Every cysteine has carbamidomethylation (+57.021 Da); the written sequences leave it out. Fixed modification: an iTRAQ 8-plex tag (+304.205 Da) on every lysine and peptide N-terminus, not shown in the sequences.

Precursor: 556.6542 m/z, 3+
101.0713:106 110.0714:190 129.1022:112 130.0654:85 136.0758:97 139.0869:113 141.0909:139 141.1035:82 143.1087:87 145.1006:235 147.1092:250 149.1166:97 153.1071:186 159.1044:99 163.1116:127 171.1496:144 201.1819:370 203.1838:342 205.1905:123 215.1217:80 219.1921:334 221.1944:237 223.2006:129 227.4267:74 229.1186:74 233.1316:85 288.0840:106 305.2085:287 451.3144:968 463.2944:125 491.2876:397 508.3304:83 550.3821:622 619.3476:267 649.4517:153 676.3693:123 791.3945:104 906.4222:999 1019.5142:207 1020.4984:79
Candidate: WQGN(deam)DIVVK - near certain, 99%
PTMs: deamidation on N4
Elemental formula: C62[13C]14H122N18[15N]2O21
Mass error: -5.8 ppm
Intensity explained: 52%
Backbone bonds with an ion: 8 of 8
Taxon: Capra hircus
Order not shown by the fragments: none
Ions assigned:
451.3144	y1+
550.3821	y2+
649.4517	y3+
491.2876	b1+
619.3476	b2+
676.3693	b3+
791.3945	b4+
906.4222	b5+
1019.5142	b6+
463.2944	a1+
229.1186	internal DI
101.0713	imm Q
305.2085	cleaved tag

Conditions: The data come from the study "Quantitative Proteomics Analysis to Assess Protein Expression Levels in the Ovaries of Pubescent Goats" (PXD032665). organism=Capra hircus. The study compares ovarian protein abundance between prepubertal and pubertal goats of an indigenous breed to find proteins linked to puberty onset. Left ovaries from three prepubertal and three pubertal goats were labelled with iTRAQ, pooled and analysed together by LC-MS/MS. Enzyme: trypsin. MS used: Q Exactive HF.